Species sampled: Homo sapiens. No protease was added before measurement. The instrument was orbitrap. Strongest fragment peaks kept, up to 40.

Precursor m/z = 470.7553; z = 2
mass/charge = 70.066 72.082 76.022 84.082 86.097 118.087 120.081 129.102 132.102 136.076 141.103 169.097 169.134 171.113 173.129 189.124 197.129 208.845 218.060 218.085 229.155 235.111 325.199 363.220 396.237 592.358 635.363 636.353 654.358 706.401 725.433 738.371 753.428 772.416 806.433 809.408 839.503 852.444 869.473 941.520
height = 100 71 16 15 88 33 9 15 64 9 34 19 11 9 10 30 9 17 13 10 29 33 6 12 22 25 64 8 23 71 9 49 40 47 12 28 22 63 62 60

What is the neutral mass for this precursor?
Neutral mass: 939.496 Da; formula: (m/z − 1.00728) × 2.

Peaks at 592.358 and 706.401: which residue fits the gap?
Delta = 114.043; match: asparagine (N) (residue mass 114.043).

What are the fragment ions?
y1+: 132.102
y2+: 235.111
y7+: 772.416
y8+: 869.473
b2+: 169.097
b4+: 396.237
b6+: 592.358
b7+: 706.401
b8+: 809.408
y8-NH3+: 852.444
a2+: 141.103
int PV-CO: 169.134
int PV: 197.129
int NC: 218.060
int PAR: 325.199
int PARPVN: 635.363
Imm-P: 70.066
Imm-V: 72.082
Imm-L/I: 86.097

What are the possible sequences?
APARPVNCL
Match confidence: almost certain

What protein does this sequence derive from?
Ubiquitin domain-containing protein UBFD1 (UBFD1, O14562), residues 26 to 34.